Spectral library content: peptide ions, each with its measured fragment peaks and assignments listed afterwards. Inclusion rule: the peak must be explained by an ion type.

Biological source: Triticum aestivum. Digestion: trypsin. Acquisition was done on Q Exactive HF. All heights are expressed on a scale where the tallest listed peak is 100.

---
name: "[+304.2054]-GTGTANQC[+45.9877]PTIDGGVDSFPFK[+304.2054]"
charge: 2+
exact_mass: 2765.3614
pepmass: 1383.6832
mass: [217.133,245.127,305.210,362.229,427.217,445.265,451.313,463.278,520.299,593.352,598.380,603.335,621.347,664.387,692.385,695.435,806.427,842.497,906.483,917.461,929.534,934.484,1044.561,1055.482,1083.483,1257.673,1281.583,1372.696,1374.679,1375.161,1375.668,1394.656,1509.686,1683.867,1837.838]
ab: [7,7,8,25,7,6,57,19,10,7,6,10,22,8,20,100,29,10,7,4,31,43,9,16,35,25,5,11,5,4,9,10,23,8,4]
label: ["internal FP-CO","internal FP","intact tag","b1","internal PTID","b2-H2O","y1","b2","b3","a4","y2","b4-H2O","b4","a5","b5","y3","b6","y4","a7","b7-NH3","y5","b7","y6","a8","b8","y9","b10","y10","prec-H2O^2+","prec-NH3^2+","prec-NH3^2+ isotope","b11","b12","y13","b16"]
Est. probability: 0.99

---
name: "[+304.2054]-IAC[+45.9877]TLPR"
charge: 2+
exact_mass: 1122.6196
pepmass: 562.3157
mass: [112.087,158.092,175.119,255.144,272.171,304.078,305.209,322.088,368.228,385.254,390.297,418.293,435.170,486.302,489.330,635.299,638.327,706.336,721.362,739.371,834.440,852.459]
ab: [13,13,39,86,42,8,22,9,8,13,10,63,8,13,22,34,16,100,13,18,7,11]
label: ["imm(R-NH3)","y1-NH3","y1","y2-NH3","y2","internal AC[+45.9877]T-H2O","intact tag","internal AC[+45.9877]T","y3-NH3","y3","a1","b1","internal AC[+45.9877]TL","y4","b2","y5","b3","y6","b4-H2O","b4","b5-H2O","b5"]
Est. probability: 0.99